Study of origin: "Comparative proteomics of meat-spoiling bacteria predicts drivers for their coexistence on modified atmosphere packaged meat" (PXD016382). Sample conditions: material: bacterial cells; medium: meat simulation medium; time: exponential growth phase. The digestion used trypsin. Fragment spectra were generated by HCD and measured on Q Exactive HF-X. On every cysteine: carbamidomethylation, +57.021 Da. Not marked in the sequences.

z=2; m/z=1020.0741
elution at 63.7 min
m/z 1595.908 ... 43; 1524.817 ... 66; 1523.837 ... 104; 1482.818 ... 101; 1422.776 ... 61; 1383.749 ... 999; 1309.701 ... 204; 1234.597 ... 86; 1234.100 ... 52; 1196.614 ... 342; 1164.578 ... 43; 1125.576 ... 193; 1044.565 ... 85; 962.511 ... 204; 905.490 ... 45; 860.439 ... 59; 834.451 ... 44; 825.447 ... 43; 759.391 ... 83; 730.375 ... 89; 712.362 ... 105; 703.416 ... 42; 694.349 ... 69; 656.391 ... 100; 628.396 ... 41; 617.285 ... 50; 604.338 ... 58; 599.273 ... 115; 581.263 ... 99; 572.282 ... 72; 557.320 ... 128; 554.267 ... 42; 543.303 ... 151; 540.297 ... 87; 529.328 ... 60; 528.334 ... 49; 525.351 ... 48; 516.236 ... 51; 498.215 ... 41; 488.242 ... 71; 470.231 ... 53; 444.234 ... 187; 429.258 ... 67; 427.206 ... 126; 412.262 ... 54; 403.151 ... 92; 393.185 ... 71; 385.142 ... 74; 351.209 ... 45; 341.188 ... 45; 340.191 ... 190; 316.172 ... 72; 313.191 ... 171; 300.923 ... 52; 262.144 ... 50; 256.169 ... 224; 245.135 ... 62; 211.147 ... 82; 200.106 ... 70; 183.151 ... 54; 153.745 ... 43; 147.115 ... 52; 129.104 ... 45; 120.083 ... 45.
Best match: QAIMLVPEIALTPQMVER [90%]
PTMs: none | Chemical formula: C90H155N23O26S2 | Precursor error: +18.7 ppm | Bonds covered: 8 of 17 | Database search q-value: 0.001 | Source protein: Replication restart protein PriA (priA, A0A1D2LDI7) | Location: 316-333 | Organism: Brochothrix thermosphacta | Residues the ladder does not order: Q1-A2, P7-I9, A10-L11, P13-R18
Ions assigned: y12 at 1383.749; internal PEI at 340.191; b4 at 444.234; b3 at 313.191; b5 at 557.320; b4-17 at 427.206; y13 at 1482.818; b6 at 656.391; b5-17 at 540.297; y9 at 1044.565; y6 at 759.391; internal AIM at 316.172; b2 at 200.106; internal AIML at 429.258; a5 at 529.328; y7 at 860.439; y14 at 1595.908; a6 at 628.396
Probable co-eluting peptide: EGTDITLIAYGAMVQESLK, 2+, precursor 1020.04. Ions: y1 at 147.115; b4 at 403.151; b5 at 516.236; y5 at 604.338; b6 at 617.285; b7 at 730.375; y7 at 834.451; y8 at 905.490; y9 at 962.511; y10 at 1125.576; y11 at 1196.614; y12 at 1309.701; y14 at 1523.837